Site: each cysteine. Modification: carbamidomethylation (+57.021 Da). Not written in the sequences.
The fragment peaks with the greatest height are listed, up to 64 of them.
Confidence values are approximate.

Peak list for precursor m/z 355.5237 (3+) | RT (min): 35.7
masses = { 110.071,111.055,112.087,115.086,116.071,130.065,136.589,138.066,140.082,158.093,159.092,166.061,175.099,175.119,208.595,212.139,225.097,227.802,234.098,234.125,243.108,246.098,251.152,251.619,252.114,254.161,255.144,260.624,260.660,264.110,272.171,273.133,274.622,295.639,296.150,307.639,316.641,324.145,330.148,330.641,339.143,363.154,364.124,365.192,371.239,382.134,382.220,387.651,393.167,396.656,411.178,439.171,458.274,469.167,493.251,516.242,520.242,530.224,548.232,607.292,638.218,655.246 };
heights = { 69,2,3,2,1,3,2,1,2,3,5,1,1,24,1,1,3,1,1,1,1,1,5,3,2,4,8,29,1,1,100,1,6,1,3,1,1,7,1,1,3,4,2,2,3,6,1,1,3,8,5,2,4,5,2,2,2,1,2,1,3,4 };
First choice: LHNQNSVPR (99%)
Theoretical neutral mass: 1063.5523 Da; Intensity explained: 62%; Backbone bonds with an ion: 7 of 8; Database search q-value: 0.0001; Source protein: Golgin subfamily A member 3 (Golga3, P55937); Residues whose order the peaks leave open: L1-H2
Peak annotations: Imm-H 110.071, Imm-R-NH3 112.087, y2(2+) 136.589, y1-NH3 158.093, y1 175.119, internal NQ 243.108, b2 251.152, y2-H2O 254.161, y2-NH3 255.144, y2 272.171, b5-NH3(2+) 295.639, b3 365.192, y3 371.239, y4 458.274, b4 493.251, b5 607.292

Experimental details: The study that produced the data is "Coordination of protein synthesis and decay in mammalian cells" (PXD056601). The sample analysed here came from Mus musculus. Protein cleavage by trypsin. Note that the data were acquired on Orbitrap Exploris 480 with HCD fragmentation.